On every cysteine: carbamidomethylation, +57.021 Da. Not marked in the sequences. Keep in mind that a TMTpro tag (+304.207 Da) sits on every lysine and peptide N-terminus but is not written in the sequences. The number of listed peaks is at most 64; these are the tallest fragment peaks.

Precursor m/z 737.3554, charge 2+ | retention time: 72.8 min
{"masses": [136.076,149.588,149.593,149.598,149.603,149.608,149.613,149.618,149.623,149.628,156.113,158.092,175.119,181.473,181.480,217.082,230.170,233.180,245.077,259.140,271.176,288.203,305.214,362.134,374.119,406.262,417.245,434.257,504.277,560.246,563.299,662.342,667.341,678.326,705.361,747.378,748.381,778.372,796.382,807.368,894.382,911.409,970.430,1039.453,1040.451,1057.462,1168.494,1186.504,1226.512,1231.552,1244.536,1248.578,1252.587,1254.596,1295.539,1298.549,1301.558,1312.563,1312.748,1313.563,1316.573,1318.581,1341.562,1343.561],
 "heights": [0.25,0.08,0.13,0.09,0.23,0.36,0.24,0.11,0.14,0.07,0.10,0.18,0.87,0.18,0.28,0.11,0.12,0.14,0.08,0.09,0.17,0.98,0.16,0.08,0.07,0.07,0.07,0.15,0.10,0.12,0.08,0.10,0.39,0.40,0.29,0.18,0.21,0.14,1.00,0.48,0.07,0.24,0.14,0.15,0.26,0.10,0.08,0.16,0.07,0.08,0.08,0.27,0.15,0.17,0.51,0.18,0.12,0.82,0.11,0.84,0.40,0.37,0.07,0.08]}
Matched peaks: 175.119 is y1, 288.203 is y2, 417.245 is y3, 504.277 is y4, 667.341 is y5, 796.382 is y6, 911.409 is y7, 1040.451 is y8, 434.257 is b1, 563.299 is b2, 678.326 is b3, 807.368 is b4, 970.430 is b5, 1057.462 is b6, 1186.504 is b7, 158.092 is y1-NH3, 271.176 is y2-NH3, 778.372 is y6-H2O, 894.382 is y7-NH3, 1039.453 is b6-H2O, 1168.494 is b7-H2O, 406.262 is a1, 217.082 is int(SE), 245.077 is int(ED), 374.119 is int(EDE), 136.076 is Imm-Y, 305.214 is whole tag
Peptide: EEDEYSELR
Confidence in the match: 99%
Other possibilities: none found
Formula: C56[13C]7H97N13[15N]2O25 | Theoretical neutral mass: 1472.6956 Da | Precursor error: +0.5 ppm | Explained intensity: 48%

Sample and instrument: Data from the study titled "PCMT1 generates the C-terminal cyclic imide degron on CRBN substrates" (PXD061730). Organisms in this study: Homo sapiens and Mus musculus. Experimental condition: run type: fraction series; material: hippocampus; tmt channels: wild type and Crbn knockout mice (4 each); fraction: 10. The proteins were cleaved with trypsin. Recorded with HCD fragmentation (instrument: Orbitrap Eclipse).